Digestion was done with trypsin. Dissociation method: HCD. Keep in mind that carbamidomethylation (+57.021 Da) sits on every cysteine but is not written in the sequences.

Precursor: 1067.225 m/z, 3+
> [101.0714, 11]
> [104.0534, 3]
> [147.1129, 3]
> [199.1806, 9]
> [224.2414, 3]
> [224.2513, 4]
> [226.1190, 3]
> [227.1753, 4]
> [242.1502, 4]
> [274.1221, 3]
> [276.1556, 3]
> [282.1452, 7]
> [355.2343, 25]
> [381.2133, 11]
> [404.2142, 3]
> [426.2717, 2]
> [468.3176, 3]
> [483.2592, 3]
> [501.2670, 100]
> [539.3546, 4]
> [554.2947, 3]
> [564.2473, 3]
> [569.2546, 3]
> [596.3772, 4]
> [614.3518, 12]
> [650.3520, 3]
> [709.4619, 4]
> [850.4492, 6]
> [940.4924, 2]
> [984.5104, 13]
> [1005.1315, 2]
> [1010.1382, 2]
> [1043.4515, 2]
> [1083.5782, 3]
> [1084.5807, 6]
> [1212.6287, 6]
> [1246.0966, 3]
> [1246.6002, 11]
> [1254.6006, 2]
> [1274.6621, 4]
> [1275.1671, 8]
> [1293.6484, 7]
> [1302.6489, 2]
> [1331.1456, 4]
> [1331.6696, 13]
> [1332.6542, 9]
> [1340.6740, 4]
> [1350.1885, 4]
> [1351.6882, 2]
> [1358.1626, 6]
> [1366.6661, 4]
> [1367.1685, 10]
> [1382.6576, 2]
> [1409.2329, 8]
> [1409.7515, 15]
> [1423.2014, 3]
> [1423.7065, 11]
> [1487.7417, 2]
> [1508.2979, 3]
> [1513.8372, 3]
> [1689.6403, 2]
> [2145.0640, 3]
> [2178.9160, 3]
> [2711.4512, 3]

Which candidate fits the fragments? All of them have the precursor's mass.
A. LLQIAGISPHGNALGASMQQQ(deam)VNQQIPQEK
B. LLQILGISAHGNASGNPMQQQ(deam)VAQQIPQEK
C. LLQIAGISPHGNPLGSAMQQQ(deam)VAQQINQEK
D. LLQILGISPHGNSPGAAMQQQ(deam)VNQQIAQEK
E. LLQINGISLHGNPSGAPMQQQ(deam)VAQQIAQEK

Answer: A
A count of matched b and y ions gives 23 for A, 12 for B, 14 for C, 8 for D and 8 for E.

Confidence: 0.90
Close rivals: LLQIAGISPHGNALGASMQQ(deam)QVNQQIPQEK (confidence 0.05)
Peak labels (best match): 101.07 [immonium Q], 104.05 [immonium M], 147.11 [y1], 199.18 [a2], 226.12 [PQ internal], 227.18 [b2], 242.15 [LQ internal], 276.16 [y2], 355.23 [b3], 404.21 [y3], 426.27 [LQIA internal], 468.32 [b4], 483.26 [y4-H2O], 501.27 [y4], 539.35 [b5], 596.38 [b6], 614.35 [y5], 709.46 [b7], 984.51 [y8], 1083.58 [y9], 1212.63 [y10], 1246.10 [y23²⁺], 1293.65 [b25²⁺], 1302.65 [y24²⁺], 1331.15 [y25²⁺], 1340.67 [y11], 1350.19 [b26²⁺], 1358.16 [y26-NH3²⁺], 1366.67 [y26²⁺], 1367.17 [y26²⁺+i], 1423.20 [y27²⁺], 1513.84 [b16]